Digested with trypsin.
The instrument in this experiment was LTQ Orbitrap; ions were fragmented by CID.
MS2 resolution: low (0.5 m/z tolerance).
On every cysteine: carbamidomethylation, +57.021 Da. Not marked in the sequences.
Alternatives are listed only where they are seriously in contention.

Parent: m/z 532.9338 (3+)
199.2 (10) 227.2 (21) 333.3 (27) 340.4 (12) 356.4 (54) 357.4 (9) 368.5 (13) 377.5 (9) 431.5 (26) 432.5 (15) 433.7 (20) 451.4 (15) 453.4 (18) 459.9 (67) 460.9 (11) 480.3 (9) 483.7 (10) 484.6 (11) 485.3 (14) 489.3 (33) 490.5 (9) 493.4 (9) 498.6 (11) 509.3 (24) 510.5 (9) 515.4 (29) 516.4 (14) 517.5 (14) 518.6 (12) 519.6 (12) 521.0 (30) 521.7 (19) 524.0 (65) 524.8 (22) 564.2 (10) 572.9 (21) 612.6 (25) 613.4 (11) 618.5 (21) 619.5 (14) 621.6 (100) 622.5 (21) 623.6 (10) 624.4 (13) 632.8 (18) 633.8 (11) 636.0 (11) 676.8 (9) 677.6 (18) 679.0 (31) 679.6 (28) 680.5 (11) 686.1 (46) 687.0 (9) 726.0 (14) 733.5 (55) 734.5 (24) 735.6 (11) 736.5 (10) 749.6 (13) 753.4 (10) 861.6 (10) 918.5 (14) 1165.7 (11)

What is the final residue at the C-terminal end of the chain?
Lysine, K.

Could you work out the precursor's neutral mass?
The calculation (m/z − 1.00728) × 3 returns 1595.780 Da.

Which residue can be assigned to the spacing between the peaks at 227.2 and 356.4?
Gap: 129.2 | Match: glutamate (E) | Residue mass: 129.0

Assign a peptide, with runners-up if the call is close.
ILEPPEGQDEGVWK [99%]

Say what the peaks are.
333.3 y(2)
489.3 y(4)
618.5 y(5)
733.5 y(6)
861.6 y(7)
431.5 y(7)²⁺
918.5 y(8)
459.9 y(8)²⁺
572.9 y(10)²⁺
621.6 y(11)²⁺
686.1 y(12)²⁺
227.2 b(2)
356.4 b(3)
453.4 b(4)
679.6 b(6)
1165.7 b(11)
726.0 b(13)²⁺
357.4 b(3) 13C
680.5 b(6) 13C
734.5 y(6) 13C